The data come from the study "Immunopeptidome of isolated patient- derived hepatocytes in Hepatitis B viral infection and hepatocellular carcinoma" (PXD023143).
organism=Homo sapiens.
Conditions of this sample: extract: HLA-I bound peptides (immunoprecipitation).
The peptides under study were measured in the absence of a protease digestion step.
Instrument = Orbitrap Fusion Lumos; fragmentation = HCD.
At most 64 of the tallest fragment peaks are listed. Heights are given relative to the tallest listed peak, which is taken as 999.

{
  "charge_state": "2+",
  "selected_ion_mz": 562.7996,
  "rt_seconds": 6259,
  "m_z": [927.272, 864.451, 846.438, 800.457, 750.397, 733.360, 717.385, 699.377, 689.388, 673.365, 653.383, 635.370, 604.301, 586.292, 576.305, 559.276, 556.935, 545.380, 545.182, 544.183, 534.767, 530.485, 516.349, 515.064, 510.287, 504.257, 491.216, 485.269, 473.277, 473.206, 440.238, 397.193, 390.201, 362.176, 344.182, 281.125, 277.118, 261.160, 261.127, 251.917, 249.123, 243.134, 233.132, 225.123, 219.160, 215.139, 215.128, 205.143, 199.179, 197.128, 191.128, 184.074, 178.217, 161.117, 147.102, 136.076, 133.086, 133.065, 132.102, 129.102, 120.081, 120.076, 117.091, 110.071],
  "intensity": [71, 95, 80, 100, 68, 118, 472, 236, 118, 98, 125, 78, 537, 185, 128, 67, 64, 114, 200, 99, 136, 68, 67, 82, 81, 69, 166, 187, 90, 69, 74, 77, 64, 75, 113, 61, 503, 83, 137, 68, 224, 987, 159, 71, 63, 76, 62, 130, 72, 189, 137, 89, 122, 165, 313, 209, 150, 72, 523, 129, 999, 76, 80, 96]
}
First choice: M[+15.9949]LTELLFEL
Probability correct: 99%
PTMs: oxidation on M1
Formula: C52H85N9O16S
Monoisotopic mass: 1123.5835 Da
Share of listed intensity explained: 61%
Backbone bonds with an ion: 7 of 8
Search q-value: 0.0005
From protein: Protein NOXP20 (FAM114A1, Q8IWE2)
Fragment ions: 120.081: immonium F, 132.102: y(1), 197.128: b(2)-CH4SO, 215.139: int LT, 233.132: a(2), 243.134: y(2)-H2O, 249.123: int FE-CO, 261.127: b(2), 261.160: int LF, 277.118: int FE, 344.182: int LTE, 362.176: b(3), 390.201: y(3)-H2O, 473.206: b(4)-H2O, 491.216: b(4), 576.305: a(5), 586.292: b(5)-H2O, 604.301: b(5), 653.383: b(6)-CH4SO, 689.388: a(6), 699.377: b(6)-H2O, 717.385: b(6), 800.457: b(7)-CH4SO, 846.438: b(7)-H2O, 864.451: b(7)